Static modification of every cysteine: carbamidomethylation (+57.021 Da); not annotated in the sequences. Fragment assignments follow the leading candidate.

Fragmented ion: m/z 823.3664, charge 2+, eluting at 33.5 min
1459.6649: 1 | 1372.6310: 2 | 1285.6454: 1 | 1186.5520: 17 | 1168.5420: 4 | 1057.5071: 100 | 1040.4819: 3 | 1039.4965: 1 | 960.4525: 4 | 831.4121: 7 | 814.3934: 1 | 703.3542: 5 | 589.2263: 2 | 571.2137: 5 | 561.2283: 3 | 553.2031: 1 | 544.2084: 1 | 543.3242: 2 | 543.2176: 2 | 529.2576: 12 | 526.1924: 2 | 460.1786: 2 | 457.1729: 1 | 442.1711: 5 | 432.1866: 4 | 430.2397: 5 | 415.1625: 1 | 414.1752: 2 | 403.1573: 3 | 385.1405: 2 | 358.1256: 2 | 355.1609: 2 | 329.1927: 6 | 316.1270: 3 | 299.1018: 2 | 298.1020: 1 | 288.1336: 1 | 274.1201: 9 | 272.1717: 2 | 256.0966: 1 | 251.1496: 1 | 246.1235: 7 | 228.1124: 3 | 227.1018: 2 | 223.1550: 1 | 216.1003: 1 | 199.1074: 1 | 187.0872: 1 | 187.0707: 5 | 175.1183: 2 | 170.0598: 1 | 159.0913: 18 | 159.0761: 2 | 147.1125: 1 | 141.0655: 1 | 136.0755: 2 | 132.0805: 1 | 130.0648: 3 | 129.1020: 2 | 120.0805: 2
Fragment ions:
ion	m/z
y1 +R	175.1183
y2 +P	272.1717
y3 +G	329.1927
y4 +T	430.2397
y5 +L	543.3242
y6 +C	703.3542
y7 +Q	831.4121
y8 +E	960.4525
y9 +P	1057.5071
y9 2+	529.2576
y10 +E	1186.5520
y11 +W	1372.6310
y12 +S	1459.6649
b2 +GE	187.0707
b4 +SW	460.1786
b5 +E	589.2263
y7-NH3	814.3934
y9-H2O	1039.4965
y9-NH3	1040.4819
y10-H2O	1168.5420
b4-H2O	442.1711
b5-H2O	571.2137
a2	159.0761
a4	432.1866
a5	561.2283
EP-CO internal	199.1074
EP internal	227.1018
SW-CO internal	246.1235
SW internal	274.1201
WE-CO internal	288.1336
WE internal	316.1270
PEQ internal	355.1609
ESW internal	403.1573
imm(W)	159.0913
ID: GESWEPEQCLTGPR
Match confidence: confident
Theoretical neutral mass: 1644.7202 Da
Mass error: -1.2 ppm
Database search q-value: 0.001

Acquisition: Peptides were produced with trypsin as the protease. MS/MS on Q Exactive HF, fragmentation by HCD.